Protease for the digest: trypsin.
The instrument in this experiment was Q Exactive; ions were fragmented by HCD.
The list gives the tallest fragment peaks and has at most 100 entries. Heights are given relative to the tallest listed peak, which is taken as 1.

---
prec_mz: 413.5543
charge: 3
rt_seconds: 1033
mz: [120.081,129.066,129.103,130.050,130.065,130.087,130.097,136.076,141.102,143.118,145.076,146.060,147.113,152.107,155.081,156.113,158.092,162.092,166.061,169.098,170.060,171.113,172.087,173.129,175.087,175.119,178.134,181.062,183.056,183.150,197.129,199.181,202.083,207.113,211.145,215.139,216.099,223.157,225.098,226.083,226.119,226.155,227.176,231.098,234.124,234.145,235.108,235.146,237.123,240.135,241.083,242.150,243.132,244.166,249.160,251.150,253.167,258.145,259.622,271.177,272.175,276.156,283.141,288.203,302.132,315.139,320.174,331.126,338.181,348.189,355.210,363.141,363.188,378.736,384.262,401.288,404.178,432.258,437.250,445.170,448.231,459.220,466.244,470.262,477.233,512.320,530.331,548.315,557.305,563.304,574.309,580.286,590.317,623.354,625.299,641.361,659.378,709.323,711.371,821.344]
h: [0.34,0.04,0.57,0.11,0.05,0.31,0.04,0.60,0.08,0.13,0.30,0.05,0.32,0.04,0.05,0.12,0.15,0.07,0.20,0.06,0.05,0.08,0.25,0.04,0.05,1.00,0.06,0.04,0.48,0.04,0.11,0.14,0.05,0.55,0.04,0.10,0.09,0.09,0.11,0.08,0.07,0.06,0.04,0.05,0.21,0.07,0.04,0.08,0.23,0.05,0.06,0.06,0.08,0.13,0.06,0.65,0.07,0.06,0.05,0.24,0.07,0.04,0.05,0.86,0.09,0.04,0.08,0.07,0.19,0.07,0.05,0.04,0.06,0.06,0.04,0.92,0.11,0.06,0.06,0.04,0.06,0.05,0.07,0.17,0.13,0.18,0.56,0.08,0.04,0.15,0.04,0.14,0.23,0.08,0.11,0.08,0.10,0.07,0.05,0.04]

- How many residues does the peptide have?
  The peptide is 10 residues long.

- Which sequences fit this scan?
  IHSQNEEIIR
Probability correct: 99%

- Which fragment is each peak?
  y1 175.119, y2 288.203, y3 401.288, y4 530.331, y5 659.378, b2 251.150, b3 338.181, b4 466.244, b5 580.286, b6 709.323, y1-NH3 158.092, y2-NH3 271.177, y3-NH3 384.262, y4-H2O 512.320, y5-H2O 641.361, b3-H2O 320.174, b4-H2O 448.231, b7-NH3 821.344, a2 223.157

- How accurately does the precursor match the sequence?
  The m/z should be 413.5544 in theory, so the error is -0.3 ppm.

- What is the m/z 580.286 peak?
  At m/z 580.286: b5, corresponding to the first 5 residues (IHSQN), charge 1+.

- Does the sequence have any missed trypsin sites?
  There are none.

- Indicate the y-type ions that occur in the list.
  y1, y2, y3, y4 and y5.